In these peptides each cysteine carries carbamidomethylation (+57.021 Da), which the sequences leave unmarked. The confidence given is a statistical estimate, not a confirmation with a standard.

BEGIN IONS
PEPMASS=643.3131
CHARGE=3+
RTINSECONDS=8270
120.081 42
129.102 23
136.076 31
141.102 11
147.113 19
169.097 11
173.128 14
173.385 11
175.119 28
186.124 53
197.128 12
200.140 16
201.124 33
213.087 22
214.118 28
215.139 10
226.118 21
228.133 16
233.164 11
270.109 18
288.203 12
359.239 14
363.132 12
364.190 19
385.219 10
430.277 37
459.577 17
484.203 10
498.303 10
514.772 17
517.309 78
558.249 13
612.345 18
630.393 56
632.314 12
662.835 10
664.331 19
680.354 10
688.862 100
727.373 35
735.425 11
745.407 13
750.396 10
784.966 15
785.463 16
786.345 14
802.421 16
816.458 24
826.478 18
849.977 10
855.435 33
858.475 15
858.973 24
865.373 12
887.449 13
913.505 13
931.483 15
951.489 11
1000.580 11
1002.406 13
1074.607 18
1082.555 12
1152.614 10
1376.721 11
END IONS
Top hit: YLMSQYGGPDGELSAALR
Confidence: 0.99
Other candidates: none close
Mods: none
Molecular formula: C84H130N22O28S
Calculated mass: 1926.9146 Da
Residues whose order the peaks leave open: Y1-Y6, G11-E12
Annotation: 175.119 is y1, 288.203 is y2, 359.239 is y3, 430.277 is y4, 517.309 is y5, 630.393 is y6, 816.458 is y8, 931.483 is y9, 514.772 is y10^2+, 786.345 is b6, 270.109 is int. GPD, 136.076 is Imm-Y

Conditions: Sample conditions: organism: human gut microbiota; material: fecal microbes (stool). Protease: trypsin. Setup: Orbitrap Fusion, HCD.